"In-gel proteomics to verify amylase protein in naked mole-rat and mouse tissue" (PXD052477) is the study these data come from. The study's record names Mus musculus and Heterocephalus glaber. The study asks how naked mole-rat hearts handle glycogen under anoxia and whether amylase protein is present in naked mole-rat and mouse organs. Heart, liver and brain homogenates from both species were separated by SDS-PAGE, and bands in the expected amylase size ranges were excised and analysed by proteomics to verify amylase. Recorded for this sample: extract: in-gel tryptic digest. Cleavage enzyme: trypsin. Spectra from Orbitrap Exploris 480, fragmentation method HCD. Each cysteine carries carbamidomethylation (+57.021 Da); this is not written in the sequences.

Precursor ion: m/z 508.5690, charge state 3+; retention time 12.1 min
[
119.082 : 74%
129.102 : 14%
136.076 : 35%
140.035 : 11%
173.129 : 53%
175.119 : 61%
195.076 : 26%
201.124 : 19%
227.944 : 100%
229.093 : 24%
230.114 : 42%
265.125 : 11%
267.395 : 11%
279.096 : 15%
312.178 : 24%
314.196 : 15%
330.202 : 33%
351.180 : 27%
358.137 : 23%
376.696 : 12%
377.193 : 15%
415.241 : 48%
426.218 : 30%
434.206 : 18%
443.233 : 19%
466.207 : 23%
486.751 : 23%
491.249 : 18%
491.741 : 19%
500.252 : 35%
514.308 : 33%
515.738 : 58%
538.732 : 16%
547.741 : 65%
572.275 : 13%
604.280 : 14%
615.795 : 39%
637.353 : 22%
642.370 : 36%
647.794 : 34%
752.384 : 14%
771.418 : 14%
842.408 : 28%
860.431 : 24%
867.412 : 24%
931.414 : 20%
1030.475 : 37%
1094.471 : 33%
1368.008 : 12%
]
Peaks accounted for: 136.076 is immonium Y, 175.119 is y_1, 230.114 is b_2, 312.178 is y_2, 351.180 is y_5^2, 426.218 is y_3, 434.206 is y_7-CH4SO^2, 466.207 is y_7^2, 515.738 is y_8-CH4SO^2, 538.732 is y_8-H2O^2, 547.741 is y_8^2, 604.280 is y_9^2, 615.795 is y_10-CH4SO^2, 637.353 is y_5-CH4SO, 647.794 is y_10^2, 752.384 is y_6-CH4SO, 867.412 is y_7-CH4SO, 931.414 is y_7, 1030.475 is y_8-CH4SO, 1094.471 is y_8
Best match: TQSIYDDM(+15.99)KNHR, high, 99%
Intensity explained: 45%
Measured neutral mass: 1522.685 Da